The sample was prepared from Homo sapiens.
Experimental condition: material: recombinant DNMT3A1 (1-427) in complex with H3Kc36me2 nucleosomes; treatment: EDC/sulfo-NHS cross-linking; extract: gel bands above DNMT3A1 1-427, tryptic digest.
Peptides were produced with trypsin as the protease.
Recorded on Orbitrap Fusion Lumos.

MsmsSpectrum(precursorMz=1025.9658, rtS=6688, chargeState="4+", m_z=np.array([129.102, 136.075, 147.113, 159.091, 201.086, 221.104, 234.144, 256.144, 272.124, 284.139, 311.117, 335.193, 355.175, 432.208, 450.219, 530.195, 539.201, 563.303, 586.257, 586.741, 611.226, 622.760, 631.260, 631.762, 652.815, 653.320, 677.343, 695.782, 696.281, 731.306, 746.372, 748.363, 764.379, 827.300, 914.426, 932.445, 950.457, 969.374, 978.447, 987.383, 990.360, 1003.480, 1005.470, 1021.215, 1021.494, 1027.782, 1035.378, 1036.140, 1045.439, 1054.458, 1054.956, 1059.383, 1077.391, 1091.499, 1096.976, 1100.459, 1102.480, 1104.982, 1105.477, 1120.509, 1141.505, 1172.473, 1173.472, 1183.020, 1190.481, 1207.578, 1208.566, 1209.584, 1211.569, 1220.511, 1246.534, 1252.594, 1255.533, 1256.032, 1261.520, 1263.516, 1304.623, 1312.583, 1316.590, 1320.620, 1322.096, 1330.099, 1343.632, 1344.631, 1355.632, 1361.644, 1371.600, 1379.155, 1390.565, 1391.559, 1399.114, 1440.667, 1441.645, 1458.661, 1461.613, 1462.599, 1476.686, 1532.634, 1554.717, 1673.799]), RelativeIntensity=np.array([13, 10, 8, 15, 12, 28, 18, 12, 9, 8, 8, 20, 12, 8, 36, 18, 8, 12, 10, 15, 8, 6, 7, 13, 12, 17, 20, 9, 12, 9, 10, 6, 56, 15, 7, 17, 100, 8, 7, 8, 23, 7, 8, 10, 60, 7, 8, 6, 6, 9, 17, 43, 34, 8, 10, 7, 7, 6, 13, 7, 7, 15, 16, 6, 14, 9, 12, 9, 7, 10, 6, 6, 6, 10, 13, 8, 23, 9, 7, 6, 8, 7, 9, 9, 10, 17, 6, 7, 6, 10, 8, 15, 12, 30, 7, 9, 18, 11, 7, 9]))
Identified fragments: no assignments
Rank 1: no confident match
Observed mass: 4099.834 Da